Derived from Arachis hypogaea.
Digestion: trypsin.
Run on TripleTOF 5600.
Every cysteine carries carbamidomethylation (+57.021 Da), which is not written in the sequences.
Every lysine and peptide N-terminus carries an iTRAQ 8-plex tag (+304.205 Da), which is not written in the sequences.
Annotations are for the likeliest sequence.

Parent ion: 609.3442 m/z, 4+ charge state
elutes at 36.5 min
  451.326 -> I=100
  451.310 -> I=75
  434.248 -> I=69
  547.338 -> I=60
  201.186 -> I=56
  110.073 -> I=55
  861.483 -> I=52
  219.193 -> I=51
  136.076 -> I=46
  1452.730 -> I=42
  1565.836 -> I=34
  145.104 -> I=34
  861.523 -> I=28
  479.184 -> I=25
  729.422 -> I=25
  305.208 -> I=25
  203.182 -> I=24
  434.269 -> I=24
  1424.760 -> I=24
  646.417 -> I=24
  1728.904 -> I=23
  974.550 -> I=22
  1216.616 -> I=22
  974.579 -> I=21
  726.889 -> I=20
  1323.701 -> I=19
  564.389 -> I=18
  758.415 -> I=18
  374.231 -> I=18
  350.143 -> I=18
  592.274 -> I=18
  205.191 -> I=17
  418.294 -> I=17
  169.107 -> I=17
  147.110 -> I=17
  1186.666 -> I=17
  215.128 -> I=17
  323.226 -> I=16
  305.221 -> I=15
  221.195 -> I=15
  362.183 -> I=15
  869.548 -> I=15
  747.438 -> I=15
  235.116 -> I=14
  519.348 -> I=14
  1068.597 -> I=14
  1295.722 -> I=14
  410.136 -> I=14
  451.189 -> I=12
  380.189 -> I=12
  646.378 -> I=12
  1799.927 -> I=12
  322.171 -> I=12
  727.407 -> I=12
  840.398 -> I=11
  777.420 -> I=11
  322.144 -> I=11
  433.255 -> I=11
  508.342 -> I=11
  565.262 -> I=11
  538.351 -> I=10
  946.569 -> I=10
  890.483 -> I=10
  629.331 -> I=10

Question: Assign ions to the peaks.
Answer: 110.07 [immonium H], 136.08 [immonium Y], 350.14 [internal-PDH], 362.18 [internal-HEI-H2O], 380.19 [internal-HEI], 434.25 [b(1)+], 451.33 [y(1)+], 479.18 [internal-PDHE], 519.35 [a(2)+], 547.34 [b(2)+], 592.27 [internal-PDHEI], 646.42 [b(3)+], 726.89 [b(10)++], 861.48 [b(5)+], 869.55 [y(5)+], 974.58 [b(6)+], 1186.67 [b(8)+], 1295.72 [a(9)+], 1323.70 [b(9)+], 1565.84 [b(11)+], 1728.90 [b(12)+], 1799.93 [b(13)+]

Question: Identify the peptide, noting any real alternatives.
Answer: EIVTNIPDHEIYAALK
Confidence: high, 99%

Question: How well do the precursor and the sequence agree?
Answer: Referenced to the computed m/z of 609.3505, the error is -10.3 ppm.

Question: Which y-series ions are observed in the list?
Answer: y1 and y5.